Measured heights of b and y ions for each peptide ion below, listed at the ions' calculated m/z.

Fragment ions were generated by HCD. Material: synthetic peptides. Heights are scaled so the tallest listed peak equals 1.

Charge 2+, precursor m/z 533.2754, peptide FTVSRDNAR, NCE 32
175.119:0.84 "y1"; 246.156:0.09 "y2"; 249.123:0.52 "b2"; 360.199:1.00 "y3"; 409.217:0.22 "y7^2+"; 459.741:0.19 "y8^2+"; 475.226:0.18 "y4"; 591.325:0.12 "b5"
706.352:0.91 "b6"; 817.427:0.09 "y7"; 820.395:0.12 "b7"; 891.432:0.34 "b8"

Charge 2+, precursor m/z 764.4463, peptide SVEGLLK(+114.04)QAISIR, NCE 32
175.119:0.22 "y1"; 187.108:0.39 "b2"; 288.203:0.10 "y2"; 316.150:0.08 "b3"; 373.172:0.26 "b4"; 375.235:0.75 "y3"; 465.280:0.11 "y7^2+"; 486.256:0.16 "b5"
488.319:0.29 "y4"; 521.822:0.19 "y8^2+"; 559.356:0.45 "y5"; 578.364:0.08 "y9^2+"; 599.340:0.05 "b6"; 606.875:0.13 "y10^2+"; 671.396:0.19 "y11^2+"; 687.415:0.87 "y6"
720.930:0.02 "y12^2+"; 841.478:0.08 "b7"; 929.553:1.00 "y7"; 969.536:0.03 "b8"; 1040.573:0.04 "b9"; 1042.637:0.79 "y8"; 1153.658:0.05 "b10"; 1155.721:0.14 "y9"
1212.742:0.38 "y10"; 1341.785:0.25 "y11"

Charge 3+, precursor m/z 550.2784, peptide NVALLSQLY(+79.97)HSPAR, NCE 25
214.119:0.12 "b2"; 285.156:0.05 "b3"; 398.240:0.02 "b4"; 526.240:0.01 "y8^2+"; 567.300:0.01 "y5"; 569.756:0.12 "y9^2+"; 626.298:0.16 "y10^2+"; 682.840:0.19 "y11^2+"
718.358:1.00 "y12^2+"; 767.893:0.01 "y13^2+"; 810.329:0.01 "y6"; 923.414:0.01 "y7"

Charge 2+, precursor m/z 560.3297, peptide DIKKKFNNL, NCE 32
132.102:0.05 "y1"; 229.118:0.33 "b2"; 246.145:0.19 "y2"; 357.213:0.02 "b3"; 360.188:0.05 "y3"; 437.761:0.58 "b7^2+"; 446.274:1.00 "y7^2+"; 485.308:0.12 "b4"
494.782:0.44 "b8^2+"; 502.816:0.77 "y8^2+"; 507.256:0.04 "y4"; 613.403:0.09 "b5"; 635.351:0.37 "y5"; 760.472:0.19 "b6"; 763.446:0.86 "y6"; 874.515:0.49 "b7"
891.541:0.74 "y7"; 988.557:0.04 "b8"

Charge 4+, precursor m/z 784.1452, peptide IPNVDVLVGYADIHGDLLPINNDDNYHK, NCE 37
147.113:0.41 "y1"; 211.144:0.80 "b2"; 284.172:0.68 "y2"; 325.187:0.61 "b3"; 424.255:0.29 "b4"; 447.235:0.16 "y3"; 539.282:0.32 "b5"; 561.278:0.35 "y4"
615.281:0.26 "y10^2+"; 638.351:0.90 "b6"; 676.305:0.35 "y5"; 728.365:0.09 "y12^2+"; 751.435:0.31 "b7"; 753.901:0.14 "b14^2+"; 782.412:0.07 "b15^2+"; 791.332:0.35 "y6"
839.925:1.00 "b16^2+"; 850.503:0.23 "b8"; 896.467:0.55 "b17^2+"; 905.375:0.47 "y7"; 953.009:0.12 "b18^2+"; 1019.418:1.00 "y8"; 1132.502:0.19 "y9"; 1141.625:0.08 "b11"
1229.555:0.48 "y10"; 1256.652:0.19 "b12"; 1369.736:0.15 "b13"

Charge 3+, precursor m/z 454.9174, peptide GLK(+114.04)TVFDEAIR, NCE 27
171.113:0.07 "b2"; 175.119:0.13 "y1"; 257.653:0.01 "b4^2+"; 288.203:0.13 "y2"; 302.158:0.03 "y5^2+"; 307.187:0.02 "b5^2+"; 359.240:0.39 "y3"; 375.693:0.13 "y6^2+"
413.251:0.15 "b3"; 488.283:0.58 "y4"; 514.298:0.15 "b4"; 596.820:0.16 "y9^2+"; 603.310:1.00 "y5"; 613.367:0.29 "b5"; 750.378:0.64 "y6"; 760.435:0.03 "b6"
849.446:0.06 "y7"; 875.462:0.02 "b7"; 950.494:0.03 "y8"

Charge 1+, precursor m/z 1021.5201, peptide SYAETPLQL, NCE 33
251.103:0.36 "b2"; 260.160:0.70 "y2"; 322.140:0.32 "b3"; 373.245:0.13 "y3"; 451.182:0.10 "b4"; 470.297:1.00 "y4"; 552.230:0.10 "b5"; 571.345:0.17 "y5"

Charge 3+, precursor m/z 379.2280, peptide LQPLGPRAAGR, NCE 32
175.119:0.04 "y1"; 242.150:0.06 "b2"; 314.188:0.02 "y6^2+"; 342.699:0.11 "y7^2+"; 374.215:0.03 "y4"; 399.241:0.11 "y8^2+"; 447.767:1.00 "y9^2+"; 511.796:0.03 "y10^2+"

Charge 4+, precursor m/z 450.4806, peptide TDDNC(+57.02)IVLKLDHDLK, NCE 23
147.113:0.07 "y1"; 217.082:0.25 "b2"; 256.645:0.03 "y4^2+"; 260.197:0.38 "y2"; 332.109:0.04 "b3"; 360.885:0.05 "y9^3+"; 375.224:0.03 "y3"; 434.748:0.15 "y7^2+"
446.152:0.07 "b4"; 451.923:0.05 "y11^3+"; 489.938:0.09 "y12^3+"; 491.290:0.37 "y8^2+"; 512.283:0.08 "y4"; 513.908:0.09 "b13^3+"; 528.280:0.42 "y13^3+"; 540.824:1.00 "y9^2+"
566.622:0.34 "y14^3+"; 597.366:0.29 "y10^2+"; 606.182:0.26 "b5"; 627.310:0.06 "y5"; 677.382:0.26 "y11^2+"; 719.266:0.03 "b6"; 734.403:0.15 "y12^2+"; 740.394:0.16 "y6"
868.489:0.07 "y7"; 981.573:0.02 "y8"

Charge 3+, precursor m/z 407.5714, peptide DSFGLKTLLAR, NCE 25
175.119:0.07 "y1"; 180.124:0.01 "y3^2+"; 203.066:0.18 "b2"; 236.666:0.02 "y4^2+"; 246.156:0.16 "y2"; 350.135:0.02 "b3"; 351.237:0.17 "y6^2+"; 359.240:0.40 "y3"
407.156:0.17 "b4"; 407.779:0.07 "y7^2+"; 436.290:0.69 "y8^2+"; 472.324:0.19 "y4"; 509.824:1.00 "y9^2+"; 520.240:0.02 "b5"; 553.340:0.11 "y10^2+"; 573.372:0.39 "y5"
701.467:0.10 "y6"; 749.383:0.08 "b7"; 814.551:0.01 "y7"; 862.467:0.02 "b8"

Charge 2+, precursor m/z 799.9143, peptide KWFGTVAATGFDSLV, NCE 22
118.086:0.02 "y1"; 231.170:0.34 "y2"; 315.182:0.07 "b2"; 318.202:0.12 "y3"; 433.229:0.09 "y4"; 462.250:0.13 "b3"; 519.271:0.02 "b4"; 583.803:0.09 "b11^2+"
620.319:0.15 "b5"; 637.319:0.13 "y6"; 641.317:0.28 "b12^2+"; 684.833:1.00 "b13^2+"; 719.388:0.43 "b6"; 738.367:0.34 "y7"; 741.375:0.47 "b14^2+"; 790.425:0.41 "b7"
809.404:0.20 "y8"; 861.462:0.45 "b8"; 880.441:0.17 "y9"; 962.509:0.43 "b9"; 979.509:0.07 "y10"; 1019.531:0.10 "b10"; 1137.579:0.03 "y12"; 1166.599:0.17 "b11"
1281.626:0.17 "b12"; 1284.647:0.05 "y13"; 1368.658:0.36 "b13"; 1481.742:0.03 "b14"